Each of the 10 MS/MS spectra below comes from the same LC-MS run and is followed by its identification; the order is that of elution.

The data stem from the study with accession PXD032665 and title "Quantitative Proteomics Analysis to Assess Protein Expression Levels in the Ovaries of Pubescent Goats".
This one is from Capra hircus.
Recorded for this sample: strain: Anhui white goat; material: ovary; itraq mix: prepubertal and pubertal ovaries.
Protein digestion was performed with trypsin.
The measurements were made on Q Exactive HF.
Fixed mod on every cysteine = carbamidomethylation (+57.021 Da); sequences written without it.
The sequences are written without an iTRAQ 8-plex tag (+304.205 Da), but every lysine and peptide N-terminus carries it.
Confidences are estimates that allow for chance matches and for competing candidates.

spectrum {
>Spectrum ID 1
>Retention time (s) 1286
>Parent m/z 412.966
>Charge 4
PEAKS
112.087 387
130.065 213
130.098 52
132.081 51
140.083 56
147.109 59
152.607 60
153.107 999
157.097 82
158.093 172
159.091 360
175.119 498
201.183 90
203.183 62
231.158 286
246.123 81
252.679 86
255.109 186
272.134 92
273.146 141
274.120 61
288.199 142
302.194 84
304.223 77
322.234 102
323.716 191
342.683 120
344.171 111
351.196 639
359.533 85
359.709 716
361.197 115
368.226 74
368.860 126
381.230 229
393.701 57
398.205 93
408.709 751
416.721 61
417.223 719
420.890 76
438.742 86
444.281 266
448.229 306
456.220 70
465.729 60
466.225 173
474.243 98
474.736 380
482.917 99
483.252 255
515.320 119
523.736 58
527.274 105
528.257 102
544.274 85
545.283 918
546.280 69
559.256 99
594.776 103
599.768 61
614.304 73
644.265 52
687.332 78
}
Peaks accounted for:
175.12 y1 +R
361.20 y2 +W
448.23 y3 +S
545.28 y4 +P
273.15 y4^2+
351.20 y5^2+ +R
408.71 y6^2+ +D
466.23 y7^2+ +D
523.74 y8^2+ +D
559.26 y9^2+ +A
594.78 y10^2+ +A
231.16 b1^2+ +R
302.19 b3^2+ +AA
359.71 b4^2+ +D
417.22 b5^2+ +D
474.74 b6^2+ +D
368.86 b7^3+ +R
158.09 y1-NH3
344.17 y2-NH3
527.27 y4-H2O
528.26 y4-NH3
342.68 y5-NH3^2+
515.32 b2-NH3
465.73 b6-H2O^2+
544.27 b7-NH3^2+
246.12 int(SW-CO)
272.13 int(DR)
274.12 int(SW)
456.22 int(DRPS)
112.09 Imm-R-NH3
159.09 Imm-W
Peptide matches:
- RAADDDRPSWR, 99%

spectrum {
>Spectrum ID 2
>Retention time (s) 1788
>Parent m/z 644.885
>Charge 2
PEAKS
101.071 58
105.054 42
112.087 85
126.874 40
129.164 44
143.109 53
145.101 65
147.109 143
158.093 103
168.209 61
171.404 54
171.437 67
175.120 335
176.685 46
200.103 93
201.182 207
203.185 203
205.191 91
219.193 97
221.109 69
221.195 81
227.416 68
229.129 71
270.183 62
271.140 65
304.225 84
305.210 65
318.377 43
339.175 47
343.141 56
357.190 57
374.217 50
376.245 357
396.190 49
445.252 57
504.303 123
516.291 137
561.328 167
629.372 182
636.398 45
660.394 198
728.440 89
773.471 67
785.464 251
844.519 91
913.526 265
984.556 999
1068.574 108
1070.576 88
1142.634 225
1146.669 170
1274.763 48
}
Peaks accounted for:
175.12 y1 +R
374.22 y3 +QA
445.25 y4 +A
516.29 y5 +A
629.37 y6 +L
728.44 y7 +V
785.46 y8 +G
913.53 y9 +Q
376.25 b1 +A
504.30 b2 +Q
561.33 b3 +G
660.39 b4 +V
773.47 b5 +L
844.52 b6 +A
158.09 y1-NH3
229.13 y2-NH3
357.19 y3-NH3
200.10 int(AQ)
270.18 int(GVL)
271.14 int(AAQ)
101.07 Imm-Q
112.09 Imm-R-NH3
305.21 cleaved tag
Peptide matches:
- AQGVLAAQAR, 99%

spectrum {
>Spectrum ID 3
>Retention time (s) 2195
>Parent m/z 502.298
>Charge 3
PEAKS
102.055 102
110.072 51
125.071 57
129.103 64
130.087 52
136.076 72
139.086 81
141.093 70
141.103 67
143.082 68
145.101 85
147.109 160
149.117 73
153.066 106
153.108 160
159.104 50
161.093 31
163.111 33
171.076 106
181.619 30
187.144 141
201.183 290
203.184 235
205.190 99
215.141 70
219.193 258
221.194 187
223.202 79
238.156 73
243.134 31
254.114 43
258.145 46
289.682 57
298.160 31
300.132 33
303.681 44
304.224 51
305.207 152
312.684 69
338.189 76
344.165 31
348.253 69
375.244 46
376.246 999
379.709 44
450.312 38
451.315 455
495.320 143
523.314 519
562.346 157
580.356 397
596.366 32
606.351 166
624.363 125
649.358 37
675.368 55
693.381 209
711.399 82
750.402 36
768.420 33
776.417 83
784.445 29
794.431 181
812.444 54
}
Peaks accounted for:
451.32 y1 +K
580.36 y2 +E
376.25 b1 +A
523.31 b2 +F
624.36 b3 +T
711.40 b4 +S
812.44 b5 +T
562.35 y2-H2O
606.35 b3-H2O
693.38 b4-H2O
794.43 b5-H2O
348.25 a1
495.32 a2
596.37 a3
784.45 a5
243.13 int(LE)
102.06 Imm-E
Peptide matches:
- AFTSTLEK, 99%

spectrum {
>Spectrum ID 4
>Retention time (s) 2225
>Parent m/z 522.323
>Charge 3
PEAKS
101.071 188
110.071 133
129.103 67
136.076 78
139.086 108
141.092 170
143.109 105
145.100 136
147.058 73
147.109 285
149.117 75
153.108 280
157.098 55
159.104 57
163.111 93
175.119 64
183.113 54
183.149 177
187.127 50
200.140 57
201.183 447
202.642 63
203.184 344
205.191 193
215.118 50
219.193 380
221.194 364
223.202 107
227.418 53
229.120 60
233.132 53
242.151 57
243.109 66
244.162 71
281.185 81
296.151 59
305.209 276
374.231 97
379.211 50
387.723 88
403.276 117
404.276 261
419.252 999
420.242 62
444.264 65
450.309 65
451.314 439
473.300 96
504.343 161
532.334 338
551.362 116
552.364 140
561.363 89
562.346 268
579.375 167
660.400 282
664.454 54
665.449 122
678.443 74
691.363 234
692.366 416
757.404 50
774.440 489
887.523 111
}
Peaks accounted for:
451.31 y1 +K
579.38 y2 +Q
678.44 y3 +V
419.25 b1 +N
532.33 b2 +I
660.40 b3 +Q
774.44 b4 +N
887.52 b5 +L
561.36 y2-H2O
562.35 y2-NH3
757.40 b4-NH3
504.34 a2
101.07 Imm-Q
305.21 cleaved tag
Peptide matches:
- NIQNLVQK, 99%

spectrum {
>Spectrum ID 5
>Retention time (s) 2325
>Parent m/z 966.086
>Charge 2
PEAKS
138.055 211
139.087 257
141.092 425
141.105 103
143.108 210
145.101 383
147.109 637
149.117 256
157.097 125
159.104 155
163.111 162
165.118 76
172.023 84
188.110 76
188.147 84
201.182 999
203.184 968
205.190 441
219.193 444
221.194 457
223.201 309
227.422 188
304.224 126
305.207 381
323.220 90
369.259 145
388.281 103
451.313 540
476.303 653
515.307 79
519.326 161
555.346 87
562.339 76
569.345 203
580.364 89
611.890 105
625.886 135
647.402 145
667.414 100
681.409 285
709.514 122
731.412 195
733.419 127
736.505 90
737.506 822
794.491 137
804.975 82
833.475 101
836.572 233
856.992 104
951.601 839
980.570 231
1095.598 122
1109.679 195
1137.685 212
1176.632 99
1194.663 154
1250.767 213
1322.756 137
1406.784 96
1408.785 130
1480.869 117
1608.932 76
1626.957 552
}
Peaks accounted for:
451.31 y1 +K
580.36 y2 +E
681.41 y3 +T
794.49 y4 +L
980.57 y5 +W
1095.60 y6 +D
1194.66 y7 +V
737.51 b1 +K
836.57 b2 +V
951.60 b3 +D
1137.69 b4 +W
569.35 b4^2+
1250.77 b5 +L
625.89 b5^2+
1480.87 b7 +TE
562.34 y2-H2O
667.41 b6-H2O^2+
709.51 a1
Peptide matches:
- KVDWLTEK, 99%

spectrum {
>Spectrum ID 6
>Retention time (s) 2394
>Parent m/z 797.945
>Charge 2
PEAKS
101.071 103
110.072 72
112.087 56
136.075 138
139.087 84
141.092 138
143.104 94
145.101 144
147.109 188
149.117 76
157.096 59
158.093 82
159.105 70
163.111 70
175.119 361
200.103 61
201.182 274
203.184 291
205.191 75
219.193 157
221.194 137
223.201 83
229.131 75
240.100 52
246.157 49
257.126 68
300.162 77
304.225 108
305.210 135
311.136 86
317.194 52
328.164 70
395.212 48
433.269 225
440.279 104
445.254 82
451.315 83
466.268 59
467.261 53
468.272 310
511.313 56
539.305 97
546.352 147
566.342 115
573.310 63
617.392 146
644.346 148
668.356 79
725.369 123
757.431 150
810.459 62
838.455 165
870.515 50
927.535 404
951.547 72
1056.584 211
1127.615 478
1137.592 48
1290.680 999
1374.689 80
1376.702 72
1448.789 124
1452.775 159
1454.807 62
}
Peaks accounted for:
175.12 y1 +R
246.16 y2 +A
317.19 y3 +A
445.25 y4 +Q
573.31 y5 +Q
644.35 y6 +A
757.43 y7 +L
870.52 y8 +L
927.54 y9 +G
1056.58 y10 +E
1127.62 y11 +A
468.27 b1 +Y
668.36 b3 +AE
725.37 b4 +G
838.46 b5 +L
951.55 b6 +L
158.09 y1-NH3
229.13 y2-NH3
440.28 a1
511.31 a2
328.16 int(AQQ)
101.07 Imm-Q
112.09 Imm-R-NH3
136.08 Imm-Y
305.21 cleaved tag
Peptide matches:
- YAEGLLAQQAAR, 99%

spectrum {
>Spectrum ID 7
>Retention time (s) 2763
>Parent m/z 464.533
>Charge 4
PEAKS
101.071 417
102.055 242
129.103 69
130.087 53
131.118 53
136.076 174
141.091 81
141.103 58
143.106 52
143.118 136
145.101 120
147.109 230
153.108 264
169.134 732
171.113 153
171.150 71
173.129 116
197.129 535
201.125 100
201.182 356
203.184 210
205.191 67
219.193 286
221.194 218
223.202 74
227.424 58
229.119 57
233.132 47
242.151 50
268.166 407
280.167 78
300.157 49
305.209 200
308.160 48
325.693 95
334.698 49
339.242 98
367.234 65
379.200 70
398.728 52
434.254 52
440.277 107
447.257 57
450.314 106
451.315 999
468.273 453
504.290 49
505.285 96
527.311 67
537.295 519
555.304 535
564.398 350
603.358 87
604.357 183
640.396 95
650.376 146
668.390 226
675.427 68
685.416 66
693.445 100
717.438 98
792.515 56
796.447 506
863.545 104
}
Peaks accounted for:
451.32 y1 +K
564.40 y2 +L
693.45 y3 +E
792.52 y4 +V
863.55 y5 +A
468.27 b1 +Y
555.30 b2 +S
668.39 b3 +L
796.45 b4 +Q
675.43 y3-H2O
685.42 y10-H2O^2+
537.30 b2-H2O
650.38 b3-H2O
440.28 a1
527.31 a2
640.40 a3
143.12 int(VA-CO)
169.13 int(PV-CO)
171.11 int(VA)
197.13 int(PV)
229.12 int(VE)
268.17 int(PVA)
367.23 int(PVAV)
101.07 Imm-Q
102.06 Imm-E
136.08 Imm-Y
305.21 cleaved tag
Peptide matches:
- YSLQPVAVELK, 99%

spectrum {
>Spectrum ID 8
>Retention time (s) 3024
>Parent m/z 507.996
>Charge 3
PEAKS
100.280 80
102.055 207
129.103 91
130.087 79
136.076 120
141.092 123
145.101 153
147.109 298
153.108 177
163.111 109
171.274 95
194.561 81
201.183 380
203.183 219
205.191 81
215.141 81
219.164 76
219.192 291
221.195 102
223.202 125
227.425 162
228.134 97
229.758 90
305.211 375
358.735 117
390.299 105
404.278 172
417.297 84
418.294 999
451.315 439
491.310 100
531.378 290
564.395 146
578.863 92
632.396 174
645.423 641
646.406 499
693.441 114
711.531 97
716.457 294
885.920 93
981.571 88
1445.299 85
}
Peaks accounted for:
451.32 y1 +K
564.40 y2 +L
693.44 y3 +E
418.29 b1 +L
531.38 b2 +I
645.42 b3 +N
716.46 b4 +A
390.30 a1
102.06 Imm-E
305.21 cleaved tag
Peptide matches:
- LINAIELK, 99%

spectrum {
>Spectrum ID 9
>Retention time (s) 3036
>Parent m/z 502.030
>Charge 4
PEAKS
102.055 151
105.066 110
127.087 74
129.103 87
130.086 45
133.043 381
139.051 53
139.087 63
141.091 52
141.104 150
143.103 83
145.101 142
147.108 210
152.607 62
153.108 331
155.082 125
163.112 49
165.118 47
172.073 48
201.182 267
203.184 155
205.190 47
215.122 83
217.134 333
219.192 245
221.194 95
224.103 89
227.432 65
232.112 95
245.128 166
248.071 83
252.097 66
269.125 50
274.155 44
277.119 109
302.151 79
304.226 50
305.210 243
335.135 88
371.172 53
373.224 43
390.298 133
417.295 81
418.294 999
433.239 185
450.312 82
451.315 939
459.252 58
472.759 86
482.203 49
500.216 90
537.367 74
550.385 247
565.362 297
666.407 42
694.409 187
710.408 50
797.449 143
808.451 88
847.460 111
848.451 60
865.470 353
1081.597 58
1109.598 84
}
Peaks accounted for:
451.32 y1 +K
550.39 y2 +V
710.41 y3 +C
797.45 y4 +S
418.29 b1 +I
565.36 b2 +F
694.41 b3 +E
808.45 b4 +N
865.47 b5 +G
1109.60 b7 +PF
847.46 b5-H2O
848.45 b5-NH3
390.30 a1
537.37 a2
666.41 a3
1081.60 a7
127.09 int(GP-CO)
155.08 int(GP)
172.07 int(NG)
217.13 int(PF-CO)
245.13 int(PF)
248.07 int(SC)
269.13 int(NGP)
277.12 int(FE)
302.15 int(GPF)
102.06 Imm-E
133.04 Imm-C(cam)
305.21 cleaved tag
Peptide matches:
- IFENGPFVSCVK, 99%

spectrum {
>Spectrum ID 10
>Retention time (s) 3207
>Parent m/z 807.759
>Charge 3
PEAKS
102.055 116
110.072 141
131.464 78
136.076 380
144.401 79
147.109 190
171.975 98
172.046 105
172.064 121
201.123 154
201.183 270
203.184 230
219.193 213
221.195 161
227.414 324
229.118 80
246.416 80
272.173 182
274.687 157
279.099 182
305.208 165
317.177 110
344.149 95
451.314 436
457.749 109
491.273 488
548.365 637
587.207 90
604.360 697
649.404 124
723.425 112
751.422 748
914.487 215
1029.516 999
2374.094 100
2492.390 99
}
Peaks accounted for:
451.31 y1 +K
548.37 y2 +P
274.69 y2^2+
491.27 b2 +AD
604.36 b3 +L
751.42 b4 +F
914.49 b5 +Y
1029.52 b6 +D
723.43 a4
201.12 int(DL-CO)
229.12 int(DL)
102.06 Imm-E
136.08 Imm-Y
305.21 cleaved tag
Peptide matches:
- ADLFYDVEASDLETPK, 90%